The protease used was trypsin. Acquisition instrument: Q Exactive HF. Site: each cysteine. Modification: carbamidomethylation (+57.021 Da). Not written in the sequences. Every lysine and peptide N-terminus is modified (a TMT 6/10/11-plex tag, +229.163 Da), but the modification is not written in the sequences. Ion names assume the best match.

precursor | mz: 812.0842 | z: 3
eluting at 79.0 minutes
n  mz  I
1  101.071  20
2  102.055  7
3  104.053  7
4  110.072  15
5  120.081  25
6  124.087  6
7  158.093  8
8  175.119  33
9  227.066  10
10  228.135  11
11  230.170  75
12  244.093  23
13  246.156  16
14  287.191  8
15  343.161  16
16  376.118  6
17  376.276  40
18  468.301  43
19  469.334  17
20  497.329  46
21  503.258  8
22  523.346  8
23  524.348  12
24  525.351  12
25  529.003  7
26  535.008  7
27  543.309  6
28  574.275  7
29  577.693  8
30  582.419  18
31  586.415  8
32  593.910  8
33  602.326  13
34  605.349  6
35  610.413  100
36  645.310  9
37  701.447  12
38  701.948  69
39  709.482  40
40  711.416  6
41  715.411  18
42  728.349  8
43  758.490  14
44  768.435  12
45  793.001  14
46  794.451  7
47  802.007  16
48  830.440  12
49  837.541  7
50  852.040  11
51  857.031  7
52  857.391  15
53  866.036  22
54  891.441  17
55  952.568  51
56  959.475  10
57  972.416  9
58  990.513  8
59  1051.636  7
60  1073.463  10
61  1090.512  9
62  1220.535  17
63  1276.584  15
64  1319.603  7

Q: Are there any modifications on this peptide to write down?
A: Yes, the peptide carries oxidation on M14.

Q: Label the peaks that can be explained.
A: y1 +R (175.119), y4 +HFD (574.275), y5 +A (645.310), b1 +G (287.191), b3 +PL (497.329), b4 +L (610.413), b5 +V (709.482), b6 +Q (837.541), b7 +D (952.568), b8 +V (1051.636), y1-NH3 (158.093), y6-CH4SO (728.349), y7-CH4SO (857.391), y8-CH4SO (972.416), y9-CH4SO (1073.463), y10-CH4SO (1220.535), y11-CH4SO (1319.603), b16-H2O++ (990.513), a3 (469.334), a4 (582.419), int(VQD) (343.161), imm. Q (101.071), imm. E (102.055), imm. M (104.053), imm. H (110.072), imm. F (120.081), cleaved tag (230.170)

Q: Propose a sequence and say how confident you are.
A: GPLLVQDVVFTDEM[Oxidation]AHFDR - confident

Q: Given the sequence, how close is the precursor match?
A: Since the calculated m/z is 812.0807, the error works out to +4.4 ppm.